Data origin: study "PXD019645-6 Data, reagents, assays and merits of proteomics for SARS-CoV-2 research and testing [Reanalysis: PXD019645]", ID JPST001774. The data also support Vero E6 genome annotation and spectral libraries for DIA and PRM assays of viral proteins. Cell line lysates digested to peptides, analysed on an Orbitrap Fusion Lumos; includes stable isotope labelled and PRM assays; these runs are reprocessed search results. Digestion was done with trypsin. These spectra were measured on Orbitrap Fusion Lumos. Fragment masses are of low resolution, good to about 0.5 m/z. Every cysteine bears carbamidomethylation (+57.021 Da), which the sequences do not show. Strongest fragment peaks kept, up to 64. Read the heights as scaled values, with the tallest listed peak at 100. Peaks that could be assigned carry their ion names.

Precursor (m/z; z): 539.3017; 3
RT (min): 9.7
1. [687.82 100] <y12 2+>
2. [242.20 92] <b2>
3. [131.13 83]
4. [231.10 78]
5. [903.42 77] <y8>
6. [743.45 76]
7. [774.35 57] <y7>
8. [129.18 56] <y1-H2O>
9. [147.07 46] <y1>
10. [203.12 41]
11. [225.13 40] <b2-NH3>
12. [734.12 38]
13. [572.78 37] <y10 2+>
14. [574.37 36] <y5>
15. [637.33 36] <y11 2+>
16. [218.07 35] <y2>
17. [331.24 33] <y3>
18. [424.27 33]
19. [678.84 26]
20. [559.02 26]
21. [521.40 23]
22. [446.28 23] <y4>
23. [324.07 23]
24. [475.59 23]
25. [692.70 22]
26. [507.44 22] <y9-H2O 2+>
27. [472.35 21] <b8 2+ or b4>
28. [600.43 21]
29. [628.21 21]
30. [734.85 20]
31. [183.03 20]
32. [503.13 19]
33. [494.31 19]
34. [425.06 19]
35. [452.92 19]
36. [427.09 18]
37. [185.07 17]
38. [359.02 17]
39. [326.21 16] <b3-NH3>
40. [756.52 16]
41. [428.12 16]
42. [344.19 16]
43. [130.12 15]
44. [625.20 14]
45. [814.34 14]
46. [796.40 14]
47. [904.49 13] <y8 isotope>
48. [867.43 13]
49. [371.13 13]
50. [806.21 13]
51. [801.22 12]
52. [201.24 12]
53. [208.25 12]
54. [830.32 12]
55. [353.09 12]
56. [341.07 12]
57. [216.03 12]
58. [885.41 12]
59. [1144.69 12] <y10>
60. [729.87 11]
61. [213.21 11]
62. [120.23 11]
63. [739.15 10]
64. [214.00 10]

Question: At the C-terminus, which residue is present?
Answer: Lysine [K].

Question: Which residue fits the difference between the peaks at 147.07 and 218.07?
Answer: Observed 71.00, residue mass 71.04, matched to alanine (A).

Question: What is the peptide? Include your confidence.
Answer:
* IQTELQETVKDLAK, secure

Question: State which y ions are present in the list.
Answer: y1, y2, y3, y4, y5, y7, y8, y10, y11 and y12.

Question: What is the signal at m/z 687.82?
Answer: The ion y12 2+ gives the peak at m/z 687.82; it corresponds to the last 12 residues (TELQETVKDLAK), charge 2+.